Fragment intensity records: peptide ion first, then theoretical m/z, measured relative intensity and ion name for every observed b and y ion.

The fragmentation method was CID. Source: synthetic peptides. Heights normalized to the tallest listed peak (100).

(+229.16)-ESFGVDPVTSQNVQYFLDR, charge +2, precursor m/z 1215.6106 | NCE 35
359.213: 2 b1
446.245: 3 b2
550.298: 1 y4
593.313: 4 b3
650.335: 7 b4
713.362: 2 y5
749.403: 7 b5
841.420: 2 y6
864.430: 97 b6
940.489: 2 y7
1054.532: 3 y8
1060.551: 5 b8
1161.599: 3 b9
1182.590: 2 y9
1269.622: 5 y10
1370.670: 7 y11
1376.690: 1 b11
1490.732: 2 b12
1566.791: 100 y13
1589.801: 2 b13
1681.818: 8 y14
1717.859: 2 b14
1780.886: 1 y15
1837.908: 4 y16
1880.923: 1 b15
1984.976: 2 y17

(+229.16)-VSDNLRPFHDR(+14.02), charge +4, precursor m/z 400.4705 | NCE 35
189.135: 28 y1
221.114: 26 y3^2+
229.119: 6 y5^3+
281.152: 3 y6^3+
294.648: 2 y4^2+
304.162: 60 y2
318.847: 63 y7^3+
329.239: 25 b1
343.174: 31 y5^2+
356.861: 96 y8^3+
395.204: 14 y9^3+
416.271: 16 b2
421.225: 51 y6^2+
424.214: 4 y10^3+
432.573: 14 b9^3+
441.220: 26 y3
457.766: 33 b6^2+
470.916: 16 b10^3+
477.767: 55 y7^2+
506.293: 7 b7^2+
531.298: 68 b3
534.789: 31 y8^2+
579.827: 100 b8^2+
588.289: 3 y4
592.302: 9 y9^2+
635.818: 12 y10^2+
645.341: 20 b4
685.342: 5 y5

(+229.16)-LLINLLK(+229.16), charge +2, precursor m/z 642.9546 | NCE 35
343.254: 54 b1
376.276: 50 y1
456.338: 98 b2
489.360: 36 y2
569.422: 58 b3
602.444: 29 y3
683.465: 30 b4
716.487: 84 y4
796.549: 28 b5
829.571: 100 y5
909.633: 34 b6
942.655: 47 y6

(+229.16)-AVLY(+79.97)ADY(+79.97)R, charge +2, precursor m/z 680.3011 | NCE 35
301.207: 9 b1
400.276: 11 b2
418.149: 96 y2
513.360: 7 b3
533.176: 2 y3
604.213: 3 y4
756.389: 5 b4
827.427: 3 b5
847.242: 4 y5
942.453: 100 b6
960.326: 8 y6
1059.395: 8 y7
1185.483: 5 b7

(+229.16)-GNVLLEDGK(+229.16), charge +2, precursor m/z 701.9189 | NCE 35
287.192: 1 b1
376.276: 15 y1
401.235: 7 b2
433.297: 93 y2
500.303: 14 b3
501.805: 2 y7^2+
548.324: 16 y3
613.387: 21 b4
677.367: 12 y4
726.471: 15 b5
790.451: 12 y5
855.514: 21 b6
903.535: 13 y6
970.541: 100 b7
1002.603: 6 y7
1027.562: 7 b8
1116.646: 1 y8

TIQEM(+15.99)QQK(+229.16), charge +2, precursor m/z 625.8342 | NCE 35
215.139: 2 b2
343.198: 9 b3
376.276: 46 y1
390.218: 2 y4^2+
454.739: 2 y5^2+
472.240: 8 b4
504.334: 27 y2
518.768: 100 y6^2+
575.310: 3 y7^2+
619.276: 4 b5
632.393: 13 y3
747.334: 10 b6
779.428: 20 y4
875.393: 20 b7
908.471: 33 y5
1036.529: 10 y6

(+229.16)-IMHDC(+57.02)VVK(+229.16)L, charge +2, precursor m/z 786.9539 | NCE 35
343.254: 19 b1
344.252: 1 y4^2+
443.709: 1 b5^2+
474.295: 17 b2
489.360: 17 y2
493.243: 1 b6^2+
542.778: 5 b7^2+
550.310: 10 y7^2+
588.428: 14 y3
611.354: 14 b3
615.830: 5 y8^2+
687.497: 7 y4
721.407: 100 b8^2+
726.381: 53 b4
847.527: 52 y5
886.411: 5 b5
962.554: 20 y6
985.480: 11 b6
1084.548: 14 b7
1099.613: 24 y7
1230.654: 29 y8

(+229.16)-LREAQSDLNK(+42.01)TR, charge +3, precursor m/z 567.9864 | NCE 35
175.119: 5 y1
250.181: 7 b2^2+
276.167: 5 y2
314.703: 8 b3^2+
337.203: 1 y5^2+
343.254: 4 b1
350.221: 6 b4^2+
414.250: 8 b5^2+
446.272: 11 y3
457.766: 8 b6^2+
499.355: 2 b2
502.262: 1 y8^2+
515.280: 100 b7^2+
537.781: 10 y9^2+
560.315: 22 y4
571.822: 3 b8^2+
628.843: 34 b9^2+
673.399: 78 y5
680.352: 3 y11^2+
699.435: 5 b4
713.896: 32 b10^2+
764.420: 13 b11^2+
788.426: 17 y6
827.494: 2 b5
875.458: 20 y7
1003.517: 2 y8
1029.553: 3 b7
1074.554: 3 y9
1203.596: 2 y10
1256.680: 1 b9

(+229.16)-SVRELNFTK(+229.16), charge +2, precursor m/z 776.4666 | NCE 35
317.202: 24 b1
376.276: 100 y1
416.271: 21 b2
477.323: 68 y2
538.309: 9 b7^2+
568.835: 18 y7^2+
572.372: 50 b3
588.832: 15 b8^2+
618.369: 44 y8^2+
624.392: 74 y3
701.414: 56 b4
738.435: 76 y4
814.498: 26 b5
851.519: 91 y5
928.541: 41 b6
980.561: 82 y6
1075.610: 35 b7
1136.662: 15 y7
1176.657: 47 b8
1235.731: 9 y8

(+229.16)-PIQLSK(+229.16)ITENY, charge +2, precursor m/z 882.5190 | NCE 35
440.307: 13 b2
542.298: 1 y7^2+
563.373: 33 b6^2+
568.366: 19 b3
619.915: 36 b7^2+
639.298: 2 y5
670.439: 27 b8^2+
681.450: 14 b4
719.411: 10 y10^2+
734.961: 97 b9^2+
768.482: 10 b5
791.982: 100 b10^2+
996.556: 8 y6
1083.588: 23 y7
1125.740: 5 b6
1196.672: 14 y8
1238.824: 4 b7
1324.731: 14 y9
1339.871: 2 b8
1437.815: 4 y10
1468.914: 1 b9

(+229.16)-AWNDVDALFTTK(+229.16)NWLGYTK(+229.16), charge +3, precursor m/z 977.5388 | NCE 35
301.207: 8 b1
376.276: 12 y1
477.323: 15 y2
487.287: 9 b2
601.330: 8 b3
640.387: 11 y3
697.408: 55 y4
716.357: 70 b4
734.440: 11 y8^2+
784.964: 17 y9^2+
810.492: 34 y5
815.425: 12 b5
835.488: 16 y10^2+
909.022: 19 y11^2+
911.001: 30 b12^2+
930.452: 79 b6
965.564: 9 y12^2+
968.022: 17 b13^2+
996.572: 19 y6
1001.489: 100 b7
1058.596: 22 y14^2+
1061.062: 47 b14^2+
1108.130: 88 y15^2+
1110.615: 28 y7
1114.573: 21 b8
1117.604: 51 b15^2+
1146.115: 9 b16^2+
1165.643: 14 y16^2+
1222.665: 26 y17^2+
1227.646: 22 b17^2+
1261.641: 13 b9
1278.170: 6 b18^2+
1315.705: 36 y18^2+
1362.689: 5 b10
1463.737: 2 b11
1467.872: 5 y8
1568.920: 4 y9
1669.968: 5 y10
1817.036: 2 y11
1935.038: 1 b13

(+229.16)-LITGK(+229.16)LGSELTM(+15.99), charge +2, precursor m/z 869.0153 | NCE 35
267.101: 1 y2
343.254: 10 b1
456.338: 9 b2
509.228: 1 y4
542.878: 5 b6^2+
557.386: 7 b3
562.315: 3 y8^2+
571.389: 7 b7^2+
590.826: 3 y9^2+
596.260: 2 y5
614.407: 9 b4
641.350: 2 y10^2+
653.281: 2 y6
679.426: 26 b9^2+
697.892: 1 y11^2+
735.968: 56 b10^2+
766.365: 6 y7
786.492: 100 b11^2+
971.665: 6 b5
1084.749: 5 b6
1123.623: 1 y8
1141.771: 3 b7
1180.645: 4 y9
1228.803: 2 b8
1281.692: 6 y10
1357.846: 2 b9
1394.776: 5 y11
1470.930: 2 b10

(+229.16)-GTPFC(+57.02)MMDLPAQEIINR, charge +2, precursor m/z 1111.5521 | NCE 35
388.239: 5 b2
515.330: 9 y4
632.361: 6 b4
644.373: 2 y5
772.431: 2 y6
792.391: 4 b5
843.468: 5 y7
917.936: 2 y15^2+
923.432: 12 b6
940.521: 41 y8
968.460: 2 y16^2+
1053.605: 95 y9
1054.472: 37 b7
1168.632: 11 y10
1169.499: 100 b8
1282.583: 34 b9
1299.673: 9 y11
1379.636: 2 b10
1430.713: 6 y12
1450.673: 4 b11
1578.732: 5 b12
1590.744: 3 y13
1707.774: 6 b13
1834.865: 20 y15
1933.942: 1 b15
1935.913: 3 y16